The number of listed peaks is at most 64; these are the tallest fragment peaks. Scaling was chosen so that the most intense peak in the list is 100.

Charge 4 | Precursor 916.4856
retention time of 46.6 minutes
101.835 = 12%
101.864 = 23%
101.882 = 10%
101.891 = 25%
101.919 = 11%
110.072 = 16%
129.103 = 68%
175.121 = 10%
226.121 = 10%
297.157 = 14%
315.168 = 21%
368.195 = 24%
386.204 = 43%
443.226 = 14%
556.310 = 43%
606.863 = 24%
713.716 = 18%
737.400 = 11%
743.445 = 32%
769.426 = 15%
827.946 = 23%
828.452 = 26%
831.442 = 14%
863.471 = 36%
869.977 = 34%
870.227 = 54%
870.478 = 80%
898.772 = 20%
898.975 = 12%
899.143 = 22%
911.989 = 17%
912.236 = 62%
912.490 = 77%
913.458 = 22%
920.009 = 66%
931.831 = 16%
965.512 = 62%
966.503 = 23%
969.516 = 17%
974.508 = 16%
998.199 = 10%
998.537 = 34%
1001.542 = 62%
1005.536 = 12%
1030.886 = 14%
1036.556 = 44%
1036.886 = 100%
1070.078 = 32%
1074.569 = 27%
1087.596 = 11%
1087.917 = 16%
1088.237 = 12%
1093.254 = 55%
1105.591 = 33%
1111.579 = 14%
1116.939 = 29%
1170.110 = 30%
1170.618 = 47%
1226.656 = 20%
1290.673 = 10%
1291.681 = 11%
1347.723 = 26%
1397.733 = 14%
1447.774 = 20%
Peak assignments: 175.121 y1; 743.445 y7; 606.863 y11 2+; 827.946 y16 2+; 863.471 y17 2+; 920.009 y18 2+; 1001.542 y19 2+; 1070.078 y20 2+; 713.716 y20 3+; 1105.591 y21 2+; 737.400 y21 3+; 1170.110 y22 2+; 1226.656 y23 2+; 1290.673 y24 2+; 1347.723 y25 2+; 931.831 y26 3+; 1447.774 y27 2+; 965.512 y27 3+; 998.537 y28 3+; 1036.556 y29 3+; 1093.254 y31 3+; 1116.939 y32 3+; 869.977 y33 4+; 315.168 b3; 386.204 b4; 443.226 b5; 556.310 b6; 769.426 b8; 870.478 b9; 831.442 b16 2+; 969.516 b18 2+; 297.157 b3-H2O; 368.195 b4-H2O; 911.989 prec-H2O 4+; 912.236 prec-NH3 4+; 110.072 imm H; 828.452 y16 2+ 13C; 870.227 y33 4+ 13C; 912.490 prec-NH3 4+ 13C; 1036.886 y29 3+ 13C; 1170.618 y22 2+ 13C
Call: ADKAGLNVTVNQLEAHYLAGGNVDRVVDALIAAER
Confidence: 0.90
Formula: C158H260N48O52 | Calculated monoisotopic mass: 3661.9176 Da | Precursor error: -1.2 ppm | Intensity explained: 77% | Bond coverage: 21 of 34 | Observed mass: 3661.913 Da

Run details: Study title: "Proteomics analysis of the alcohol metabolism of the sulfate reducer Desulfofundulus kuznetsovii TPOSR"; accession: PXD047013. This one is from Desulfofundulus sp. TPOSR. The sample: strain: TPOSR (DSM 110707); genome: GCF_011393055.1; material: cells; treatment: lactate (20 mM) as electron donor; time: mid-exponential phase. Enzyme: trypsin. Precursors were fragmented using HCD; instrument: Orbitrap Exploris 480.